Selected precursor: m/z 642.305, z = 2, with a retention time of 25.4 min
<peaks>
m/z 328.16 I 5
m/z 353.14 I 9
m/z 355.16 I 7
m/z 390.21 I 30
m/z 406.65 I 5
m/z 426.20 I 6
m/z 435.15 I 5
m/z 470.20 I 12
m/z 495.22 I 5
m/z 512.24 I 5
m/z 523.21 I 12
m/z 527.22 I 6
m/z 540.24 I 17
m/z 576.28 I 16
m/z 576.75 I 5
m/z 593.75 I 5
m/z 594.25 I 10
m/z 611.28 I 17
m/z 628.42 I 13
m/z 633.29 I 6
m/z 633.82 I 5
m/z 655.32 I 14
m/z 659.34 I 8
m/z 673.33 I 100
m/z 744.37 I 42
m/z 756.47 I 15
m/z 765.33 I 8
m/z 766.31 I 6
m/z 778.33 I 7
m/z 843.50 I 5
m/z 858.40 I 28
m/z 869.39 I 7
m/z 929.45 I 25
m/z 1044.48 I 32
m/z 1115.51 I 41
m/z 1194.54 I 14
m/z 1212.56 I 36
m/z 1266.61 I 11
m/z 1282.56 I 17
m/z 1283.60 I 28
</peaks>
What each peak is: 390.21 is y(3), 576.28 is y(5), 673.33 is y(6), 744.37 is y(7), 858.40 is y(8), 929.45 is y(9), 1044.48 is y(10), 1115.51 is y(11), 1212.56 is y(12), 426.20 is b(5), 540.24 is b(6), 611.28 is b(7), 655.32 is y(6)-H2O, 328.16 is y(6)-H2O++, 1194.54 is y(12)-H2O, 523.21 is b(6)-NH3, 594.25 is b(7)-NH3, 512.24 is a(6), 1283.60 is precursor, 470.20 is int(PGEW), 527.22 is int(PGEWG)
Putative peptide: APADANAPGEWGK [firm]
Mods: none
Calculated monoisotopic mass: 1282.5942 Da
Cleavages seen: 9 of 12
Observed mass: 1282.595 Da
Order not shown by the fragments: G9-E10, W11-K13

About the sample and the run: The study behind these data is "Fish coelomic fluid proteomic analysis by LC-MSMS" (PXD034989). The digesting enzyme was trypsin. The mass spectrometer was timsTOF Pro.